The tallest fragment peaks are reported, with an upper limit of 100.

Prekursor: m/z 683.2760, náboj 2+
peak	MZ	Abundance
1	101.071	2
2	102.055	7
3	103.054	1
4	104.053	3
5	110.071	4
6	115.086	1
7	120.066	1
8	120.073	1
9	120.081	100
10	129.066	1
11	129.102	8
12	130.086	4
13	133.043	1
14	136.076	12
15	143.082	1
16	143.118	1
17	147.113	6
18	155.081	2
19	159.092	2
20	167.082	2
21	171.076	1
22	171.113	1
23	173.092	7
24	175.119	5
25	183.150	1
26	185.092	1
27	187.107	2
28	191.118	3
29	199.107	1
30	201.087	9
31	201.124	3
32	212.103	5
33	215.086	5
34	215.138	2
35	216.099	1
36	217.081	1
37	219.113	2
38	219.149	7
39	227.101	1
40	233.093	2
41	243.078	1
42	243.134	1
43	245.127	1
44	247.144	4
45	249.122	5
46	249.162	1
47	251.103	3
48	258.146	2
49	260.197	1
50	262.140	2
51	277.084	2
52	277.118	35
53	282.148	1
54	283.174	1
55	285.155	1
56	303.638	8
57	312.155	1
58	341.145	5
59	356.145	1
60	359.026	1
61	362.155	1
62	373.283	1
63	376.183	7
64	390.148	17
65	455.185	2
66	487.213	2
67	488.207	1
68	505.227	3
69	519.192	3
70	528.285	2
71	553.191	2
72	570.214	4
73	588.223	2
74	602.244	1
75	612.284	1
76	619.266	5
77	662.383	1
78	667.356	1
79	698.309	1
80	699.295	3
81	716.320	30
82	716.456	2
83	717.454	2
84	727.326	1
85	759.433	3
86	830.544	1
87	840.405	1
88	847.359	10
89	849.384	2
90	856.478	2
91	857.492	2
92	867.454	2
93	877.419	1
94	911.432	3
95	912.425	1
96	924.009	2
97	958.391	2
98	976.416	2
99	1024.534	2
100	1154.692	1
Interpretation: C[Pyro-carbamidomethyl]VFEMPNENDK (confidence 75%)
Neutral mass: 1364.537 Da
Assignments: 147.113 is y1 | 262.140 is y2 | 376.183 is y3 | 505.227 is y4 | 619.266 is y5 | 716.320 is y6 | 847.359 is y7 | 976.416 is y8 | 243.078 is b2 | 390.148 is b3 | 519.192 is b4 | 129.102 is y1-H2O | 130.086 is y1-NH3 | 487.213 is y4-H2O | 488.207 is y4-NH3 | 602.244 is y5-NH3 | 698.309 is y6-H2O | 699.295 is y6-NH3 | 958.391 is y8-H2O | 215.086 is a2 | 362.155 is a3 | 212.103 is internal-PN | 219.149 is internal-VF-CO | 247.144 is internal-VF | 249.122 is internal-FE-CO | 277.118 is internal-FE | 341.145 is internal-PNE | 455.185 is internal-PNEN | 570.214 is internal-PNEND | 102.055 is Imm-E | 104.053 is Imm-M | 120.081 is Imm-F

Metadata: Organisms in this study: Caenorhabditis elegans and Homo sapiens. The peptides result from digestion with trypsin. How were the spectra acquired? On Q Exactive HF, using HCD.